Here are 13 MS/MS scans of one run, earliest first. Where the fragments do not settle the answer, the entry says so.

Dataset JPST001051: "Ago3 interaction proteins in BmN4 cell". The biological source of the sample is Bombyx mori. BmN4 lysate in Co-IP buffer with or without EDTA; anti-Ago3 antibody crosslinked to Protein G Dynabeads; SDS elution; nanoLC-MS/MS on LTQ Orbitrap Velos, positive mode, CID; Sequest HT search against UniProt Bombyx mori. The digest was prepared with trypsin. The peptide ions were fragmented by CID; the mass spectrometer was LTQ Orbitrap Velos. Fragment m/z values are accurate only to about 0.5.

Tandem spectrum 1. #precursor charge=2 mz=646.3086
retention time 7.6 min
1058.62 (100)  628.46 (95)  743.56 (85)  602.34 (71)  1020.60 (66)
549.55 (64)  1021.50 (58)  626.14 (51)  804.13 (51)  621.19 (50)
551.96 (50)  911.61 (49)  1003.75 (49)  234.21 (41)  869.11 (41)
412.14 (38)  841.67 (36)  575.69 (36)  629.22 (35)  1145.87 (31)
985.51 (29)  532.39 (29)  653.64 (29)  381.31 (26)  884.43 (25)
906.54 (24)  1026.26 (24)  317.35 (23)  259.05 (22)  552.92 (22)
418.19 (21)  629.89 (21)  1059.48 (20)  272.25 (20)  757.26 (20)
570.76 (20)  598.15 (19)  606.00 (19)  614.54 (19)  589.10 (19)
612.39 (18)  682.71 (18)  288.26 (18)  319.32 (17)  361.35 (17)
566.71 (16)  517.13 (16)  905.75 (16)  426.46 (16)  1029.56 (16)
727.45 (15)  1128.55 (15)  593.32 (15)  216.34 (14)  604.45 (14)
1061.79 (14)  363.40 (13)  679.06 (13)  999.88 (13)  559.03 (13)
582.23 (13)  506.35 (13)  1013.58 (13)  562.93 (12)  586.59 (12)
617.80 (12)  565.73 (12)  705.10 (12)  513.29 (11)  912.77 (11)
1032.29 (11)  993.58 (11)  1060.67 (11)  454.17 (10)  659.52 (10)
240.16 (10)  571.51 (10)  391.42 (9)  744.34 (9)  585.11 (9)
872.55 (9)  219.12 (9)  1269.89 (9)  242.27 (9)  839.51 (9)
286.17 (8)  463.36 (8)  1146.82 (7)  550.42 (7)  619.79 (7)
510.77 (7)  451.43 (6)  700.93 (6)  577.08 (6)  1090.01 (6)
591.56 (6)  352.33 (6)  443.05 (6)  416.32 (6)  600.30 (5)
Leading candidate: DRDQNNPAFSK
ID confidence: 85%
Molecular formula: C53H82N18O20
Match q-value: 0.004
Peak labels: 234.21 -> y2, 272.25 -> b2, 381.31 -> y3, 510.77 -> y9++, 532.39 -> y5-NH3, 549.55 -> y5, 550.42 -> y5 iso1, 589.10 -> y10++, 612.39 -> b5-NH3, 743.56 -> b6, 905.75 -> y8, 911.61 -> b8, 912.77 -> b8 iso1, 1020.60 -> y9, 1058.62 -> b9, 1059.48 -> b9 iso1, 1128.55 -> b10-NH3, 1145.87 -> b10, 1146.82 -> b10 iso1

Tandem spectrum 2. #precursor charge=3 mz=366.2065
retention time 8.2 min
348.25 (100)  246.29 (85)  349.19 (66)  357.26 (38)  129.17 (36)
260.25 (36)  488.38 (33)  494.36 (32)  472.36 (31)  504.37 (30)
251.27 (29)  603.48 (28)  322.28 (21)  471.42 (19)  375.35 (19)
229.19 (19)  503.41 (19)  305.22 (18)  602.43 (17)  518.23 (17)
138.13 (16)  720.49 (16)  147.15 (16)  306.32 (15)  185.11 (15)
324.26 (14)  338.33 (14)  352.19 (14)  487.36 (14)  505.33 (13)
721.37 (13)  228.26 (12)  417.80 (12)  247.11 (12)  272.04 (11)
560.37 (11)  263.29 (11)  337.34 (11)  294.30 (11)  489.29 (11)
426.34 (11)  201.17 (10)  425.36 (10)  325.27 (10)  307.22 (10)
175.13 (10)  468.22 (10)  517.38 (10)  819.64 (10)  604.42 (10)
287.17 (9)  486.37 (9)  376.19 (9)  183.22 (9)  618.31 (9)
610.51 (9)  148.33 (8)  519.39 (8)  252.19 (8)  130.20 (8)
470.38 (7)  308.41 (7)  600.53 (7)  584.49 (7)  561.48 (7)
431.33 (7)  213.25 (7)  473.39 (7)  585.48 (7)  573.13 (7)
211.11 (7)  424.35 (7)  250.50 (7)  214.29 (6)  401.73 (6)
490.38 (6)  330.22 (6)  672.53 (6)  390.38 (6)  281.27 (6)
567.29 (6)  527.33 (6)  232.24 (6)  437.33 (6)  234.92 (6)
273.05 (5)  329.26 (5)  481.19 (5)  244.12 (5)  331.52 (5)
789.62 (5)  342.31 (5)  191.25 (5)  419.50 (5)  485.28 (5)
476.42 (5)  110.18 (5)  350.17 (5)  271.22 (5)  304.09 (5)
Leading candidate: HLDKDIEVK
ID confidence: 98%
Molecular formula: C48H81N13O16
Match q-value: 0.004
Peak labels: 129.17 -> y1-H2O, 147.15 -> y1, 228.26 -> y2-H2O, 246.29 -> y2, 251.27 -> b2, 305.22 -> b5++, 338.33 -> a3, 348.25 -> b3-H2O, 357.26 -> y3-H2O or y6-H2O++, 375.35 -> y3, 426.34 -> b7++, 471.42 -> y4-NH3 or y8-H2O++, 488.38 -> y4, 489.29 -> y4 iso1, 494.36 -> b4, 603.48 -> y5, 604.42 -> y5 iso1

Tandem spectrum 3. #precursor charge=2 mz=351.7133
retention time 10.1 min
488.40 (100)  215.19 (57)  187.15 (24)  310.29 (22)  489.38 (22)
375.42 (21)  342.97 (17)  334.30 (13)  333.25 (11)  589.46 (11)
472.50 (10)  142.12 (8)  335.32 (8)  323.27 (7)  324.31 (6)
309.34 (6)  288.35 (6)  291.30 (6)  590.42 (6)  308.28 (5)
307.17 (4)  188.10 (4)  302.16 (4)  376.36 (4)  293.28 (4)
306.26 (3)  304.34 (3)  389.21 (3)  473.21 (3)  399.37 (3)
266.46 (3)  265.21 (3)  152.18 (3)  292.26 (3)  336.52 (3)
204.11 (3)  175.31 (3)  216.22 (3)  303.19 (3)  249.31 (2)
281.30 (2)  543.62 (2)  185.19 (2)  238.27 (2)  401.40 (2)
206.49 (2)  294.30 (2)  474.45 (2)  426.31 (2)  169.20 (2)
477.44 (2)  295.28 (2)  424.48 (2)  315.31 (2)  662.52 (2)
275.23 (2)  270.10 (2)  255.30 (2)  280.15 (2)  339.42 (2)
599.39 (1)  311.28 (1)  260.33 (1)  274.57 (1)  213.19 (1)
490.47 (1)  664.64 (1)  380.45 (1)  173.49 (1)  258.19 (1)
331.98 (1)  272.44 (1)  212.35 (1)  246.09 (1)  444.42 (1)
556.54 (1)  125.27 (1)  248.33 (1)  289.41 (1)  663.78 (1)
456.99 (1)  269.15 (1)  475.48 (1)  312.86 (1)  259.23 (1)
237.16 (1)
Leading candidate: LTNGLGK
ID confidence: 15%
Close rivals: ITNGLGK (prob. 15%)
Peak labels (top candidate): 187.15 -> a2 or y2-NH3, 204.11 -> y2, 215.19 -> b2, 342.97 -> p-H2O++, 488.40 -> y5, 489.38 -> y5 iso1, 589.46 -> y6

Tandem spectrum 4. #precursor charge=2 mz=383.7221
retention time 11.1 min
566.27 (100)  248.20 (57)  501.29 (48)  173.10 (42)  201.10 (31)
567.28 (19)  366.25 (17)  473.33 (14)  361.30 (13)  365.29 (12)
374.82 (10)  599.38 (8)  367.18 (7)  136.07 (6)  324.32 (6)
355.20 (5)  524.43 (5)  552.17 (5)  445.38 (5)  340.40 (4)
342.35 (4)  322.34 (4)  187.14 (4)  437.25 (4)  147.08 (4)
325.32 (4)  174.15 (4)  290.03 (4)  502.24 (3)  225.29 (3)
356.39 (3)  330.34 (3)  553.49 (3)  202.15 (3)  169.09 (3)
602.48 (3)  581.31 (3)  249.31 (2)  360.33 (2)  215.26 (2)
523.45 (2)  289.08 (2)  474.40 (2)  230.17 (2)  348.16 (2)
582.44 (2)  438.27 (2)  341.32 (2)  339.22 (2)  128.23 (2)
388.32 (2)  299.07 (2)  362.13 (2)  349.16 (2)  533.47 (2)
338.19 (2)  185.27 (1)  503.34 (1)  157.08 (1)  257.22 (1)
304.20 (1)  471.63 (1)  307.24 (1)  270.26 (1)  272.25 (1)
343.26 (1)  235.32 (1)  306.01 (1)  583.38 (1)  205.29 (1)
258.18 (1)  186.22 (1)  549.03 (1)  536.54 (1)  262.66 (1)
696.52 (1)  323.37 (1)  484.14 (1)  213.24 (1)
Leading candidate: unknown

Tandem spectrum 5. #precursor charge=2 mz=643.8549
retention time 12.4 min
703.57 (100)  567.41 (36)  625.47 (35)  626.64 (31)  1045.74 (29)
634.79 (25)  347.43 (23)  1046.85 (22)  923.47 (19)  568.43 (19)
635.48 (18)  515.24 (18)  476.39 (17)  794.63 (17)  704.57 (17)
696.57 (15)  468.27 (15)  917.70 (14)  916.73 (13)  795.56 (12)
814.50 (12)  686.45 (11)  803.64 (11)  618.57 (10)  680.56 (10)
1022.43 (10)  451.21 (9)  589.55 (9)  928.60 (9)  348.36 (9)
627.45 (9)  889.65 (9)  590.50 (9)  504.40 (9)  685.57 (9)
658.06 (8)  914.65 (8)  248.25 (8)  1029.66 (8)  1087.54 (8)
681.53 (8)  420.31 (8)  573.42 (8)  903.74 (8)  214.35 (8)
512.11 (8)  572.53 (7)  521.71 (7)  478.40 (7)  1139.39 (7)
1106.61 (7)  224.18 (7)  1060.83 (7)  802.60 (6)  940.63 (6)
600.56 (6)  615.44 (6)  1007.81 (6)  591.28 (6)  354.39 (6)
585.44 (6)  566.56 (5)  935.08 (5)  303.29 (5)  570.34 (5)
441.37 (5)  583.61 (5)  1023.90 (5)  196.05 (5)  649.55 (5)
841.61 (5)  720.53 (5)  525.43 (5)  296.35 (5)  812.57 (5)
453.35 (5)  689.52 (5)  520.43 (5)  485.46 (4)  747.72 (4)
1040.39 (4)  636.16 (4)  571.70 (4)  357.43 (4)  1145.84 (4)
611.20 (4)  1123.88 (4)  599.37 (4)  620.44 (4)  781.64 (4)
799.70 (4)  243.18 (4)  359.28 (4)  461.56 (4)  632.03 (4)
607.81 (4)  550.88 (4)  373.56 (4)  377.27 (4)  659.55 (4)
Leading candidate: QLENVNLEVTK
ID confidence: 99%
Molecular formula: C55H95N15O20
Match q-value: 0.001
Species: Bombyx mori
Peak labels: 214.35 -> a2, 248.25 -> y2, 347.43 -> y3, 354.39 -> b3-NH3, 468.27 -> b4-NH3, 476.39 -> y4, 485.46 -> b4, 567.41 -> b5-NH3, 572.53 -> y5-NH3, 589.55 -> y5, 680.56 -> b6-H2O, 685.57 -> y6-H2O, 703.57 -> y6, 704.57 -> y6 iso1, 794.63 -> b7-NH3, 802.60 -> y7, 916.73 -> y8, 940.63 -> b8, 1045.74 -> y9, 1046.85 -> y9 iso1

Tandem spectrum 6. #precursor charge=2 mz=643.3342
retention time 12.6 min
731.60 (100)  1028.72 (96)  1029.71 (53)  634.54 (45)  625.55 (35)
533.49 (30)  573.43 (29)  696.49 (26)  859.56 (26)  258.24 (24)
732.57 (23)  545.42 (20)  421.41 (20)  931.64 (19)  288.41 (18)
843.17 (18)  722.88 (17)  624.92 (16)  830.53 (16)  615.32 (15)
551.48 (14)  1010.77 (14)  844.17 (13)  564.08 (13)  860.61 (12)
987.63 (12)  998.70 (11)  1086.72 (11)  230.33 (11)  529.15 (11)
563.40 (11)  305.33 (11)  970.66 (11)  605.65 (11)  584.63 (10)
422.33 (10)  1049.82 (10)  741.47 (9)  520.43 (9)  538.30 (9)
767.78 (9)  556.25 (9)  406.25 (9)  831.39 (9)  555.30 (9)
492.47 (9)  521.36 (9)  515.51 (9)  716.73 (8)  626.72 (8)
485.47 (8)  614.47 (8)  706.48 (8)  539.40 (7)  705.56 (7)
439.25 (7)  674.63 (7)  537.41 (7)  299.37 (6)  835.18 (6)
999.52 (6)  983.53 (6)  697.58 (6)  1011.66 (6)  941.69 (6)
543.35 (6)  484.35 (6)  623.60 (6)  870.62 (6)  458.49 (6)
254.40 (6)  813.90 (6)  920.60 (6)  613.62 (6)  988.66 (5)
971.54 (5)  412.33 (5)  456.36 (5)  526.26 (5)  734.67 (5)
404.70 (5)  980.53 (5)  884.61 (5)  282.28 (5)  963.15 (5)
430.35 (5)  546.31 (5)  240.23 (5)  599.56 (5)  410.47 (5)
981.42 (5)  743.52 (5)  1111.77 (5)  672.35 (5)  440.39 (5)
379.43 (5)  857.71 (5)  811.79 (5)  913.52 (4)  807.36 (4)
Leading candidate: C[Carbamidomethyl]PPTVSVQELR
ID confidence: 98%
Molecular formula: C54H92N16O18S
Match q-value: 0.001
Species: Bombyx mori
Peak labels: 240.23 -> b2-H2O, 258.24 -> b2, 288.41 -> y2, 456.36 -> b4, 537.41 -> b5-H2O, 545.42 -> y4, 546.31 -> y4 iso1, 555.30 -> b5, 563.40 -> y10++, 614.47 -> a6, 634.54 -> p-H2O++, 731.60 -> y6, 732.57 -> y6 iso1, 741.47 -> b7, 830.53 -> y7, 831.39 -> y7 iso1, 931.64 -> y8, 980.53 -> b9-H2O, 998.70 -> b9, 999.52 -> b9 iso1, 1028.72 -> y9, 1029.71 -> y9 iso1, 1111.77 -> b10

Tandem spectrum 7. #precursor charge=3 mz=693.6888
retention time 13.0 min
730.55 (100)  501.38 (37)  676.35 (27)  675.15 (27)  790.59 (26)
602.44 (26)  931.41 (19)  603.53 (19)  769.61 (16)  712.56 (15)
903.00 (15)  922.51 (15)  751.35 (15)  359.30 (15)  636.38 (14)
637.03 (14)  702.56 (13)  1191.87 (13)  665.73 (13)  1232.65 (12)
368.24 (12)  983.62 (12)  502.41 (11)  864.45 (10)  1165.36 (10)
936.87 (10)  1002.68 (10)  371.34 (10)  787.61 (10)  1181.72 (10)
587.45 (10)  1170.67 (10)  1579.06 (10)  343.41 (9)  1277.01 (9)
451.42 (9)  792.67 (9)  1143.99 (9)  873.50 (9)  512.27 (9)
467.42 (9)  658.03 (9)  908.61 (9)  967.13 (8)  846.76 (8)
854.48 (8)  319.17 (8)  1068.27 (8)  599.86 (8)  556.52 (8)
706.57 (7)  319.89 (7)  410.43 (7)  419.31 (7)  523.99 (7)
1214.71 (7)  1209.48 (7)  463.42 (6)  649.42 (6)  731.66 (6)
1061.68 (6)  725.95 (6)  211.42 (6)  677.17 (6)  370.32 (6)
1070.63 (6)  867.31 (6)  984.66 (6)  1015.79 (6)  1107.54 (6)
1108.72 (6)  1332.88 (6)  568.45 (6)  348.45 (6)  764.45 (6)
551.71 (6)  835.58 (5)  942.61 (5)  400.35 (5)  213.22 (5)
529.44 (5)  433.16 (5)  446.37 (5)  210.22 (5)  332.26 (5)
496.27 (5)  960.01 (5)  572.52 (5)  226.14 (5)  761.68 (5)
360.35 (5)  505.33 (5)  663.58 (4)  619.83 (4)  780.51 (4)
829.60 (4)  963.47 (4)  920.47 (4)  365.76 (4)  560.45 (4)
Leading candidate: SIGISETVSSDSSVQTPGSIK
ID confidence: 90%
Molecular formula: C86H147N23O36
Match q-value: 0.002
Peak labels: 365.76 -> y7++, 371.34 -> b4, 501.38 -> y5, 587.45 -> b6, 602.44 -> y6, 712.56 -> y7-H2O, 730.55 -> y7, 731.66 -> y7 iso1, 769.61 -> b8-H2O, 787.61 -> b8, 967.13 -> b20++, 1232.65 -> b13-H2O

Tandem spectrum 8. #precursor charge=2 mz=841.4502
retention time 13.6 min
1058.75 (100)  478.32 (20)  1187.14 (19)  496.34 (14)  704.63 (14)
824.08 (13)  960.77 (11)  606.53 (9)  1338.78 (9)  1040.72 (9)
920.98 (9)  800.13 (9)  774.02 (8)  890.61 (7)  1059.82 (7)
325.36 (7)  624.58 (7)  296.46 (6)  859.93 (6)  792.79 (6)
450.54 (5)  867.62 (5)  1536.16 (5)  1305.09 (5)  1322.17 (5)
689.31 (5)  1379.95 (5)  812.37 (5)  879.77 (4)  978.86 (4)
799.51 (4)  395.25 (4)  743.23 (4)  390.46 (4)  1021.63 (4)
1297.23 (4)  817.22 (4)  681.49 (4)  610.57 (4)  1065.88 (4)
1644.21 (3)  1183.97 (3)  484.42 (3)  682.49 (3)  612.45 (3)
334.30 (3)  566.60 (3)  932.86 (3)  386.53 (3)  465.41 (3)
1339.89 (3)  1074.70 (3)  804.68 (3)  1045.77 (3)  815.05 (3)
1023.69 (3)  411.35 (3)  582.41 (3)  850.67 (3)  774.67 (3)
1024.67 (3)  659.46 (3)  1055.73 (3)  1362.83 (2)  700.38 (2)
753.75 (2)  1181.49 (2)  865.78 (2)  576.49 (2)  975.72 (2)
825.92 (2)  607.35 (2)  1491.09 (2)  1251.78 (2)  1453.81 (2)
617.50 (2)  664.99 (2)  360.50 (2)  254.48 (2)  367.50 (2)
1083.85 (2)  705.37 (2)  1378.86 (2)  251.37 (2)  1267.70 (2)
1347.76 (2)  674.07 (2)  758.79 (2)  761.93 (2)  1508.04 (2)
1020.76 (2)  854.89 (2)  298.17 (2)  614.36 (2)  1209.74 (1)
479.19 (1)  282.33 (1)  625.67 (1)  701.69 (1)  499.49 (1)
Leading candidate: no confident match

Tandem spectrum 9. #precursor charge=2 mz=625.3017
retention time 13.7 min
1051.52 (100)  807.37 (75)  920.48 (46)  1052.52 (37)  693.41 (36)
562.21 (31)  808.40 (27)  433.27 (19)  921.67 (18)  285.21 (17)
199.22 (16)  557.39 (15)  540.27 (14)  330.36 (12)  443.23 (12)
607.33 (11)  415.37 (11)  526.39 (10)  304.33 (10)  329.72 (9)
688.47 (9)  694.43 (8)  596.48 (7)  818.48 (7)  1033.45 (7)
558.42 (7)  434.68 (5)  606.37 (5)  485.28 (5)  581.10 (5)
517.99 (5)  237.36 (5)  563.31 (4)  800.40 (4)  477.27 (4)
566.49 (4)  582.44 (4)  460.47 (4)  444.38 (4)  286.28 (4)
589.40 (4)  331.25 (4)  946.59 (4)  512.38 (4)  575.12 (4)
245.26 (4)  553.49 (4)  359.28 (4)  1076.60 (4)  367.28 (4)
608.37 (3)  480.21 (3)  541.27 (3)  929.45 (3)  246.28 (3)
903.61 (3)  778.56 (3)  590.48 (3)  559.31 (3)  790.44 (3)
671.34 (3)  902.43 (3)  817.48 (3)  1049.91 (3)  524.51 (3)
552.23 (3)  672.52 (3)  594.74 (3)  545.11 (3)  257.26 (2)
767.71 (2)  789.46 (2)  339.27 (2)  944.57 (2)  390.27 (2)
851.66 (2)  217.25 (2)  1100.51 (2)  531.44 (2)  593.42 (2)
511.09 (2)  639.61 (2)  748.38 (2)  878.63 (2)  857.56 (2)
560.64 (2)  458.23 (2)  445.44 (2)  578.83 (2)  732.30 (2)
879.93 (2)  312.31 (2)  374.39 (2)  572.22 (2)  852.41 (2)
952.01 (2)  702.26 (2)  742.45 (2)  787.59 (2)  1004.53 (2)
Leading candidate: SRQAYSNHMR
ID confidence: 25%
Peak labels: 415.37 -> a4, 443.23 -> y3 or b4, 540.27 -> y4-NH3, 541.27 -> y4-NH3 iso1, 557.39 -> y4, 558.42 -> y4 iso1, 606.37 -> b5, 693.41 -> b6, 694.43 -> b6 iso1, 807.37 -> y6, 808.40 -> y6 iso1, 944.57 -> b8

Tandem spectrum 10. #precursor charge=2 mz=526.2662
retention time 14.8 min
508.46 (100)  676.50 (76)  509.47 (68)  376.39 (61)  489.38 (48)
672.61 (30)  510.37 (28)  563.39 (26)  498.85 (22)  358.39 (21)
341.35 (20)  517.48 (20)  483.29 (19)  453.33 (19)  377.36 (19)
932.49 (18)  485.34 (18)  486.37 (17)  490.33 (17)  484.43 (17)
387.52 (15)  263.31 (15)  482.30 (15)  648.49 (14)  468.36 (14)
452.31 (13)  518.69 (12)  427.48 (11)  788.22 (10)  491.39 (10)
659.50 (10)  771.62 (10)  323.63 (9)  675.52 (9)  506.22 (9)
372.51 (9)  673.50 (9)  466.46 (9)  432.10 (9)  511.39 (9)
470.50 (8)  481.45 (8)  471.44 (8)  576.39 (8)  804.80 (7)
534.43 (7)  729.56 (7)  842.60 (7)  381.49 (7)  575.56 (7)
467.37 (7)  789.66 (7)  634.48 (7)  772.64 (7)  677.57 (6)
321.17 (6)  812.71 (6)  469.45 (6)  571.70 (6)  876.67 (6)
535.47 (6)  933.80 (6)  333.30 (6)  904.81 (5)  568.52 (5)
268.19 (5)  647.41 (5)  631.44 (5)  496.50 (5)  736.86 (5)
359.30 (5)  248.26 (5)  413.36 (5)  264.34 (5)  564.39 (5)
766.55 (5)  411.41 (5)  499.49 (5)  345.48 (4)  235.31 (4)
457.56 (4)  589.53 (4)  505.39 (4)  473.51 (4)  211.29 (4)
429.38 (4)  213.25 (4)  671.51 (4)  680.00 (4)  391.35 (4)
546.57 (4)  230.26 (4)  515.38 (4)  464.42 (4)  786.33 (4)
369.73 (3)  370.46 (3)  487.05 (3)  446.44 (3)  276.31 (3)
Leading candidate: none found

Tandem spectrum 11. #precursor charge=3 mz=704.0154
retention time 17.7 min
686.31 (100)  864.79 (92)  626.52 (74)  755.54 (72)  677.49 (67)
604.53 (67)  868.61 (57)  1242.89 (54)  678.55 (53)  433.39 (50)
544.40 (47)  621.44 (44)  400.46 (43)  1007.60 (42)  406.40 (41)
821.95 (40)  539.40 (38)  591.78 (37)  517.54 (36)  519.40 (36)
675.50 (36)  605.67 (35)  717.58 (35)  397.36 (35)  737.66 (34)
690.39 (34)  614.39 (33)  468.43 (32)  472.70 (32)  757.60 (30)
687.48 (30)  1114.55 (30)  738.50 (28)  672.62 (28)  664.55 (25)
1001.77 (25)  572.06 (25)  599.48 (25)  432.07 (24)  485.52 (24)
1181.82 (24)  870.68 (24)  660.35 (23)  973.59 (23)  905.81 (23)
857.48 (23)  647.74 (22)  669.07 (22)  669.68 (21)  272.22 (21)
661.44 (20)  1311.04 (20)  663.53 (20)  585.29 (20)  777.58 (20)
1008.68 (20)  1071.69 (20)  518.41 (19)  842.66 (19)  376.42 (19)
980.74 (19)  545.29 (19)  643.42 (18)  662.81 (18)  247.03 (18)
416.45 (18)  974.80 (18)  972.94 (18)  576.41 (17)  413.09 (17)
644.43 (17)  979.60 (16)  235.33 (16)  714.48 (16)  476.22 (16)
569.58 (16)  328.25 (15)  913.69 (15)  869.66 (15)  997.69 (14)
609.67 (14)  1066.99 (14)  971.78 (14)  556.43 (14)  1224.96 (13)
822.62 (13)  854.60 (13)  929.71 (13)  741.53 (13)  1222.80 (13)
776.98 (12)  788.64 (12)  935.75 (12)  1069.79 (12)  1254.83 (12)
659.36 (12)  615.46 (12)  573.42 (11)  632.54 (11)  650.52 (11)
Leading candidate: EAEAKAEEIAAEIESAASYK
ID confidence: 80%
Peak labels: 397.36 -> y3, 468.43 -> y4, 539.40 -> y5, 626.52 -> y6, 755.54 -> y7, 821.95 -> b16++, 857.48 -> b17++, 868.61 -> y8, 869.66 -> y8 iso1, 979.60 -> y9-H2O, 997.69 -> y9

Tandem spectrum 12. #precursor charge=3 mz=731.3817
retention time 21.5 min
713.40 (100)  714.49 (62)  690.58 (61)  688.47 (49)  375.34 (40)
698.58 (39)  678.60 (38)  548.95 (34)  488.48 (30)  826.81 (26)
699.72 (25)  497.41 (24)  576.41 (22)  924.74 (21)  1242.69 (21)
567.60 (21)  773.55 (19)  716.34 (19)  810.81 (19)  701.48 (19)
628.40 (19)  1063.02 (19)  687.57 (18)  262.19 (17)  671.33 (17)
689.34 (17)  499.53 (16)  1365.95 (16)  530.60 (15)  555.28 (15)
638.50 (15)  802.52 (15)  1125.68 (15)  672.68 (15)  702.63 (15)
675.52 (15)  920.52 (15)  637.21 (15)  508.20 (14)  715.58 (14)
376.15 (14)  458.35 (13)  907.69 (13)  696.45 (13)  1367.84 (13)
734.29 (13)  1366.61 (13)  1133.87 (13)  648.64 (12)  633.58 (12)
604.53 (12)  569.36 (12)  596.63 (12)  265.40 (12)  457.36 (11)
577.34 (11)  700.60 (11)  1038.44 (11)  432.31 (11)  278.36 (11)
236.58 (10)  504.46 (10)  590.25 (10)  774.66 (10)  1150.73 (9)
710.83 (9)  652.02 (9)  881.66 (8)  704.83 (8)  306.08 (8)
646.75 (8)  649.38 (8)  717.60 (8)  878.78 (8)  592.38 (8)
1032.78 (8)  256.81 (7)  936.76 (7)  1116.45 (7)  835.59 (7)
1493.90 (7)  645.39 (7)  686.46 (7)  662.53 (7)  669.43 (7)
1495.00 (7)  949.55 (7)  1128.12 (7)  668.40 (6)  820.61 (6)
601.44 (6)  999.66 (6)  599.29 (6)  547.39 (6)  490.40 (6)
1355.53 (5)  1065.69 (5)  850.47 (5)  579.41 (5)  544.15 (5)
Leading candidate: no reliable match

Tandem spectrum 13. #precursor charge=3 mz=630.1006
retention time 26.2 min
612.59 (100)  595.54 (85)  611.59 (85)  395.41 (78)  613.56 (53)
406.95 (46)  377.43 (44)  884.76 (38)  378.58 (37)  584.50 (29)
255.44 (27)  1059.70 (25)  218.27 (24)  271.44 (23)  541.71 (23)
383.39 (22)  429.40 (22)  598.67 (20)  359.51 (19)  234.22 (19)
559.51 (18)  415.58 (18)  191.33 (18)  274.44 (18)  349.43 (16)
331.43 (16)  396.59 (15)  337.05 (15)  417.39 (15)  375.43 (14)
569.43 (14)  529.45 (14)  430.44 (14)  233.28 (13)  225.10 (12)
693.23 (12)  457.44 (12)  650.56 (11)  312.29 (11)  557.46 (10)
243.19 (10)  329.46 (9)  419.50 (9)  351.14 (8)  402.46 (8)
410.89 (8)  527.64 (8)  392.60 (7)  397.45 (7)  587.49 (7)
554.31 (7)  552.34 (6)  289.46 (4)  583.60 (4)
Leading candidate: unidentified